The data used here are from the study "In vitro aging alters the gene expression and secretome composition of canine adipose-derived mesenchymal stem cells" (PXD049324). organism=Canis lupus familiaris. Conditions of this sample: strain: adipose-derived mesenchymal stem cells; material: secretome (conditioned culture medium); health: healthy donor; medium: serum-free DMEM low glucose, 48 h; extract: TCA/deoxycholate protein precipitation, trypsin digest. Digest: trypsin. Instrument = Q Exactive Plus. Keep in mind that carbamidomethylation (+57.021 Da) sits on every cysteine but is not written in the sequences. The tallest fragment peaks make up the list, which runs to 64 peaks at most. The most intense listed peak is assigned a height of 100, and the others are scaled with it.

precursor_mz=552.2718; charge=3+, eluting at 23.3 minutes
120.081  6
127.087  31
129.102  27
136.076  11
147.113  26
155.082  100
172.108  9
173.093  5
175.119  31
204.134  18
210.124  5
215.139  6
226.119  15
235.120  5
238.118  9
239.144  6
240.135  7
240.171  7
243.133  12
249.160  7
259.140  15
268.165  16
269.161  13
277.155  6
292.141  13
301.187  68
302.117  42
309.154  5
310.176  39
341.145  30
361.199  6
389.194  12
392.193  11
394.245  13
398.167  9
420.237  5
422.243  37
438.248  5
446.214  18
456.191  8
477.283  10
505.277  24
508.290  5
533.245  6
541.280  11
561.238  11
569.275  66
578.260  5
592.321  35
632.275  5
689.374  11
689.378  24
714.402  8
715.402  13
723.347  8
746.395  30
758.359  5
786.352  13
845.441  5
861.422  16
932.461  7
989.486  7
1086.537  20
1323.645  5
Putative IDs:
* PGLP[Oxidation]GMPGADGPPGHPGK	55%
* PGLPGM[Oxidation]PGADGPPGHPGK	40%
Localization is not certain.
Peak identities (first sequence):
  155.082 b_2
  301.187 y_3
  569.275 b_6
  302.117 internal P[Oxidation]GM
  592.321 y_6
  127.087 a_2
  341.145 internal PGAD
  746.395 y_8
  129.102 y_1-H2O
  147.113 y_1
  1086.537 y_12
  446.214 internal PGHPG
  204.134 y_2
  268.165 b_3
  861.422 y_9
  226.119 internal PGA
  292.141 internal PGH
  389.194 internal PPGH
  541.280 a_6
  689.374 y_7
  398.167 internal PGADG
  723.347 b_8
  456.191 internal P[Oxidation]GMPG
  240.171 a_3
  989.486 y_11
  932.461 y_10
  420.237 y_4-H2O
  235.120 internal HP
  438.248 y_4
  309.154 internal GPPG